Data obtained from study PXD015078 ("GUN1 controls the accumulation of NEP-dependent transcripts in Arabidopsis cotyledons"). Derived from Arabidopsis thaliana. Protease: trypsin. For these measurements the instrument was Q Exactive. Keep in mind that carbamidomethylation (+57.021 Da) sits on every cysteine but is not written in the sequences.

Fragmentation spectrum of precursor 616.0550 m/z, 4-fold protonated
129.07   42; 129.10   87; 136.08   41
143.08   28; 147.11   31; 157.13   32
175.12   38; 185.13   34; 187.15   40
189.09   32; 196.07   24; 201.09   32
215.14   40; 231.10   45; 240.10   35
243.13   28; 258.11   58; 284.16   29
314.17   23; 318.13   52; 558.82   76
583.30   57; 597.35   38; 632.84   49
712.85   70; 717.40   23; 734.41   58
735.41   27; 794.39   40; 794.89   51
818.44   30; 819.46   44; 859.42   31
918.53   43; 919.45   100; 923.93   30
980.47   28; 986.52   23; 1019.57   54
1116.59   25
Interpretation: STLAELEETDEKEGPEIEDAKK (90%)
PTMs: none; Molecular formula: C103H169N25O44; Precursor error: +6.2 ppm; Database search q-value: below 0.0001; Neutral mass: 2460.191 Da; Order taken from the database: S1-T2, L3-E5, T9-E13, G14-K21
Identified fragments:
mz,ion
147.11,y1
986.52,y9
794.89,y14++
859.42,y15++
923.93,y16++
980.47,y17++
189.09,b2
129.10,y1-H2O
284.16,b3-H2O